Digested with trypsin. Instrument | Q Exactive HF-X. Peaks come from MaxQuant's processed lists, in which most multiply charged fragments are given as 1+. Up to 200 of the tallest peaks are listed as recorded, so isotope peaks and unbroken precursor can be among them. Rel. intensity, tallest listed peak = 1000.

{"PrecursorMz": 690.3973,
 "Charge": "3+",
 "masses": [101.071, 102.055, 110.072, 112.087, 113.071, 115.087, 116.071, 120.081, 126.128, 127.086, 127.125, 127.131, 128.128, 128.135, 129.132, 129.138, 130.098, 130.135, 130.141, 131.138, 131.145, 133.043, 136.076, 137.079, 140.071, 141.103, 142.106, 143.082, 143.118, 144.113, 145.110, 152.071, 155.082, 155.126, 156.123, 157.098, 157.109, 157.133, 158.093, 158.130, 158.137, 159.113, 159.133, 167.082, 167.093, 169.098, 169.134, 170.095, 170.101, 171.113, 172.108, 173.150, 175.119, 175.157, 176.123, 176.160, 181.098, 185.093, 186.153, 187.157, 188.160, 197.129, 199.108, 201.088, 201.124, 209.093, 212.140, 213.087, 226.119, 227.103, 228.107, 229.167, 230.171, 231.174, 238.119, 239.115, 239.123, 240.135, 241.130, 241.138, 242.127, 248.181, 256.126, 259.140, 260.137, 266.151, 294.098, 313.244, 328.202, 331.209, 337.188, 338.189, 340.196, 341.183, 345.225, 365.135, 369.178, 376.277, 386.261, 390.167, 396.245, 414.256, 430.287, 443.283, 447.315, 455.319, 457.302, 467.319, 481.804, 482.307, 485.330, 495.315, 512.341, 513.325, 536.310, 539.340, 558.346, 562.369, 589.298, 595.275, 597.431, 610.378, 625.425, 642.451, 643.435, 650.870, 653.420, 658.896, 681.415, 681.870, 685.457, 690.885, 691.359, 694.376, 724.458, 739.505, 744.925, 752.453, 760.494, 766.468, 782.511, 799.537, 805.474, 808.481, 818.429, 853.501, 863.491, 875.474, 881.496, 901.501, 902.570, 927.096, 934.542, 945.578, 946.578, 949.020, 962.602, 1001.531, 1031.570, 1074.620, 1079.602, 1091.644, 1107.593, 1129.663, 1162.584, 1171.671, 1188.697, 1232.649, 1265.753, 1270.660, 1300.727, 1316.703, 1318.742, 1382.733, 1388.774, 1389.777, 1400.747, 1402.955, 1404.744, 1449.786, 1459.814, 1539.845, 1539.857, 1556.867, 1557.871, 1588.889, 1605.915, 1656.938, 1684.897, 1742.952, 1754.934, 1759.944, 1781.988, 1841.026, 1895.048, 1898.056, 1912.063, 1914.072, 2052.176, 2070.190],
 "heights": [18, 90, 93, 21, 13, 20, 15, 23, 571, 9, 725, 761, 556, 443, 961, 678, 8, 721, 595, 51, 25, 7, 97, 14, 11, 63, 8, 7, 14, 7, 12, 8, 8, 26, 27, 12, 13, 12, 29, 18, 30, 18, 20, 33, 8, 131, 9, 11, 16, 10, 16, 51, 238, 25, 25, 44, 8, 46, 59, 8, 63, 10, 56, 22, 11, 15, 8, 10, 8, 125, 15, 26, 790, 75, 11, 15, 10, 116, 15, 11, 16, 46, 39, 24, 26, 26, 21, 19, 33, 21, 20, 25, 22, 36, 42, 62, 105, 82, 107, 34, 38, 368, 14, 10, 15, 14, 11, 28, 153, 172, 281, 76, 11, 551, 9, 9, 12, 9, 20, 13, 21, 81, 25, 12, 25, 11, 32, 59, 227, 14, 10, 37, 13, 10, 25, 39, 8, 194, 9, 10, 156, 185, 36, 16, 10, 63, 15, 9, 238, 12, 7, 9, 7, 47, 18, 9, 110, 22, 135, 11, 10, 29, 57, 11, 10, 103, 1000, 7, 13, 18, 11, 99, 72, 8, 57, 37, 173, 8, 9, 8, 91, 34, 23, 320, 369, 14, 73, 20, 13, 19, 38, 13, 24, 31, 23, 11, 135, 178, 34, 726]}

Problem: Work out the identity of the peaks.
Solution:
immonium E	102.055
immonium R-17	112.087
internal AA-28	115.087
reporter ion	126.128
reporter ion	127.125
reporter ion	127.131
reporter ion	128.128
reporter ion	128.135
reporter ion	129.132
reporter ion	129.138
reporter ion	130.135
reporter ion	130.141
reporter ion	131.138
reporter ion	131.145
immonium Y	136.076
immonium Y M+1	137.079
internal PA-28	141.103
internal PA-28 M+1	142.106
internal AA	143.082
internal GI-28	143.118
y1-18	157.109
y1-17	158.093
internal PA	169.098
internal VP-28	169.134
internal PA M+1	170.101
internal GI	171.113
y1	175.119
y1 M+1	176.123
internal VP	197.129
internal EP-28	199.108
internal AE	201.088
internal EP-18	209.093
internal EP	227.103
internal EP M+1	228.107
intact tag	230.171
intact tag M+1	231.174
internal PAA	240.135
internal PAA M+1	241.138
y3-17	328.202
y3	345.225
internal PAAE	369.178
a2	386.261
internal PEY	390.167
b2-18	396.245
b2	414.256
internal PK(+229.16)	455.319
y6^2+	481.804
y6^2+ M+1	482.307
a3	485.330
b3-18	495.315
internal PK(+229.16)G	512.341
b3	513.325
internal PAAEPE	595.275
b4	610.378
internal PK(+229.16)GI	625.425
a5	653.420
b5	681.415
y4-17	685.457
a6	724.458
b6	752.453
y5-17	782.511
y5	799.537
a7	853.501
b7-18	863.491
b7	881.496
internal PEYPK(+229.16)G	901.501
y6-17	945.578
y6-17 M+1	946.578
y6	962.602
y7-17	1074.620
a9	1079.602
y7	1091.644
b9	1107.593
y8-17	1171.671
y8	1188.697
b10	1270.660
y10	1388.774
y10 M+1	1389.777
y11	1459.814
y12-17	1539.845
y12	1556.867
y12 M+1	1557.871
b13	1781.988

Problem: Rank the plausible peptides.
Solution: (+229.16)-PSVPAAEPEYPK(+229.16)GIR
Certainty: secure, 99%

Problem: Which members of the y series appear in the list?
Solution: y1, y3, y5, y6, y7, y8, y10, y11 and y12.

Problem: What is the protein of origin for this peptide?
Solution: Adenylate kinase 2, mitochondrial (AK2, P54819), residues 3 to 17.

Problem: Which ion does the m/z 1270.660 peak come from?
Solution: m/z 1270.660 represents b10, namely the first 10 residues (PSVPAAEPEY), charge 1+.

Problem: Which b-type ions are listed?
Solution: b2, b3, b4, b5, b6, b7, b9, b10 and b13.